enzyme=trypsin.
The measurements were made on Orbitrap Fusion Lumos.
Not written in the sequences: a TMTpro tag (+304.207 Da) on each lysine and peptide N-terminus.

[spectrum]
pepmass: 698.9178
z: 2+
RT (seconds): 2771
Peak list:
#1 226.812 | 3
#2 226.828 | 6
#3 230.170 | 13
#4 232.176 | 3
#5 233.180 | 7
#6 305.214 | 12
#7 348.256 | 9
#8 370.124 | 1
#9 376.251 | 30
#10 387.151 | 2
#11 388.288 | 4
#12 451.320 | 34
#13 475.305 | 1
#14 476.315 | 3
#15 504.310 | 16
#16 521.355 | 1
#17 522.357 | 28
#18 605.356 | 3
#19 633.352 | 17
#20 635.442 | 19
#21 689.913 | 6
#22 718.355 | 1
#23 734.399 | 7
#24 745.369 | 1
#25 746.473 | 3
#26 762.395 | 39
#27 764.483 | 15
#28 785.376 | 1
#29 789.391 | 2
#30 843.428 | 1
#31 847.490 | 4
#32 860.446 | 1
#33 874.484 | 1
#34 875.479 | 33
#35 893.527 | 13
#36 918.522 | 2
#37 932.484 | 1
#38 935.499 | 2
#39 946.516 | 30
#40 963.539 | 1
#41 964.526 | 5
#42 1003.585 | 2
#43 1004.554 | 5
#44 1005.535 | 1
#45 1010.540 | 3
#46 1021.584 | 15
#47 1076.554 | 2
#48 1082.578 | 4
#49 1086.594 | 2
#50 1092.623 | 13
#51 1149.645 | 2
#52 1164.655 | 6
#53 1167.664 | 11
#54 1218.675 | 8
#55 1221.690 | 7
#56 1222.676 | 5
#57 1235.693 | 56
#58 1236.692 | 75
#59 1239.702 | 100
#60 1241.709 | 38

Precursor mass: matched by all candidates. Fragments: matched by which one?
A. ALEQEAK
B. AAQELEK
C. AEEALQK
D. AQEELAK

Choice D, AQEELAK. The b and y ion matches total 6 for A, 4 for B, 4 for C and 12 for D.

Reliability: near certain
Marked peaks:
305.214: cleaved tag
348.256: a(1)
376.251: b(1)
387.151: internal QEE
451.320: y(1)
476.315: a(2)
504.310: b(2)
522.357: y(2)
605.356: a(3)
633.352: b(3)
635.442: y(3)
689.913: prec-H2O++
734.399: a(4)
745.369: b(4)-NH3
746.473: y(4)-H2O
762.395: b(4)
764.483: y(4)
847.490: a(5)
875.479: b(5)
893.527: y(5)
918.522: a(6)
946.516: b(6)
1004.554: y(6)-NH3
1021.584: y(6)